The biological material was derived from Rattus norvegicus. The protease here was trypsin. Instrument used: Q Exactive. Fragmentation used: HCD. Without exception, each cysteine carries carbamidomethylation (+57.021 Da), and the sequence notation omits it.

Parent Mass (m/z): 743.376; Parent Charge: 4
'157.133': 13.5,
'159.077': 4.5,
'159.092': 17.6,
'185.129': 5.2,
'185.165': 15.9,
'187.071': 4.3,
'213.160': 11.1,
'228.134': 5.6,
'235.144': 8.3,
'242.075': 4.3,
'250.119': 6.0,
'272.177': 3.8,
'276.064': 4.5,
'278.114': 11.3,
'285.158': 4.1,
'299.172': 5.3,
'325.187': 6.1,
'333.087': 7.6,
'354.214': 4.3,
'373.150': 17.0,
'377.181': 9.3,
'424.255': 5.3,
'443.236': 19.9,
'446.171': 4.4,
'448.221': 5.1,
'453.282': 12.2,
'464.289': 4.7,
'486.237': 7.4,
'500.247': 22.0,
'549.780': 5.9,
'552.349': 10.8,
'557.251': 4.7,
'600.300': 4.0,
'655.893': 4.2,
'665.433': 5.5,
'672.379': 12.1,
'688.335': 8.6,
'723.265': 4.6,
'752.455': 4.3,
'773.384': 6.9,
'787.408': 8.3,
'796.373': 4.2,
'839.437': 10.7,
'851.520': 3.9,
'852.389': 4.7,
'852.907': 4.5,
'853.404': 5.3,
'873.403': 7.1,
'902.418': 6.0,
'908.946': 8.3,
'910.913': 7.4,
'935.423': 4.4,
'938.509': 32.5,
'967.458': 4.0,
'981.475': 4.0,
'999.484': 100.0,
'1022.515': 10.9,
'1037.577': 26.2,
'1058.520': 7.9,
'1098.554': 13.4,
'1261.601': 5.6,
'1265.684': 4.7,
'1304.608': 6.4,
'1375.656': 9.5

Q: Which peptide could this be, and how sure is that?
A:
1) GEWIKPGAVVIDCGINYVPDDTKPNGR [0.99]

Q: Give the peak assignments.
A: 159.077 a2 | 159.092 imm. W | 185.165 int. VI-CO | 187.071 b2 | 213.160 int. VI | 228.134 int. IN | 250.119 int. NY-CO | 276.064 int. DC | 278.114 int. NY | 285.158 int. GIN | 325.187 int. PGAV | 333.087 int. DCG | 354.214 int. KPGA | 373.150 b3 | 377.181 int. NYV | 424.255 int. PGAVV | 443.236 y4 | 446.171 int. IDCG | 448.221 int. GINY | 486.237 b4 | 500.247 y9^2 | 549.780 y10^2 | 672.379 y6 | 688.335 y12^2 | 773.384 y14^2 | 787.408 y7 | 839.437 b8 | 853.404 y15^2 | 910.913 y16^2 | 938.509 b9 | 967.458 y17^2 | 981.475 y9-H2O | 999.484 y9 | 1037.577 b10 | 1098.554 y10 | 1265.684 b12 | 1375.656 y12

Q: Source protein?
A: C-1-tetrahydrofolate synthase, cytoplasmic (Mthfd1, P27653), residues 224 to 250.

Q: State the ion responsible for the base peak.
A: That's y9 at m/z 999.484, in other words the last 9 residues (PDDTKPNGR), charge 1+.